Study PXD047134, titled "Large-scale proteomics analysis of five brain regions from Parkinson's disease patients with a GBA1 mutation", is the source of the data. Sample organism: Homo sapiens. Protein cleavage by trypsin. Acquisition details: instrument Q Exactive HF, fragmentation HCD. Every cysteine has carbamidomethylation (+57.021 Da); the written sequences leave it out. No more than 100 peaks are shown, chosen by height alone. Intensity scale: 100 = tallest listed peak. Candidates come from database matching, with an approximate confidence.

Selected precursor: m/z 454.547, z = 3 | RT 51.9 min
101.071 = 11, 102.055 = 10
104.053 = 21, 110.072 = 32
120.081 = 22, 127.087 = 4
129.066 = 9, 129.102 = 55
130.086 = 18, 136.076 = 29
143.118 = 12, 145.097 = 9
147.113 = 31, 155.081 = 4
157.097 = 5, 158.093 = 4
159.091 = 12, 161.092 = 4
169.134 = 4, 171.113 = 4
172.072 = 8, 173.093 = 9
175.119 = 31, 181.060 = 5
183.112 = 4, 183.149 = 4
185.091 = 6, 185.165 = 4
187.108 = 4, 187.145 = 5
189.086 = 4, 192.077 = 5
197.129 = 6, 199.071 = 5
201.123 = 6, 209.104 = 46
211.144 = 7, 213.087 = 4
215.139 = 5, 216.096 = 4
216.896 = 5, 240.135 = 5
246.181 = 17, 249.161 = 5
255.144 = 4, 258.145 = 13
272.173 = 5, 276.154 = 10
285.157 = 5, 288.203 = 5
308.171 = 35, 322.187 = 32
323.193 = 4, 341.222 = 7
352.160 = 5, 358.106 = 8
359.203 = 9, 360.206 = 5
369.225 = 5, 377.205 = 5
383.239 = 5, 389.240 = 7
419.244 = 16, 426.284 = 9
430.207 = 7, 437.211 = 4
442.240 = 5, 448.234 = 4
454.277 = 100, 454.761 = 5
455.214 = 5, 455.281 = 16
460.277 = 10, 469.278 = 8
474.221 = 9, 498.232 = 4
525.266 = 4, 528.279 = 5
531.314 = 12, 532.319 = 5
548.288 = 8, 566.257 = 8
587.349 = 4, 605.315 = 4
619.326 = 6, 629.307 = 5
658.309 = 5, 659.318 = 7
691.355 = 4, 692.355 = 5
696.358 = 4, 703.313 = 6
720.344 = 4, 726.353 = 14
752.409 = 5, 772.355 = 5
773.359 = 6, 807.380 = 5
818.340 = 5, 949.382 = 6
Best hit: KNGLMDHEDFR
Posterior probability: 0.99
Modified residues: none
Elemental formula: C57H88N18O19S
Matched intensity: 20%
Backbone bonds with an ion: 7 of 10
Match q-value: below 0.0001
Taxon: Homo sapiens
Neutral mass: 1360.619 Da
Stretches of unproven order: K1-L4
Fragment annotation:
| m/z | ion |
|---|---|
| 175.119 | y1+ |
| 322.187 | y2+ |
| 437.211 | y3+ |
| 566.257 | y4+ |
| 703.313 | y5+ |
| 352.160 | y5++ |
| 818.340 | y6+ |
| 949.382 | y7+ |
| 659.318 | b6+ |
| 158.093 | y1-NH3+ |
| 272.173 | a3+ |
| 285.157 | NGL internal |
| 102.055 | E immonium |
| 104.053 | M immonium |
| 110.072 | H immonium |
| 120.081 | F immonium |
| 323.193 | y2+ M+1 |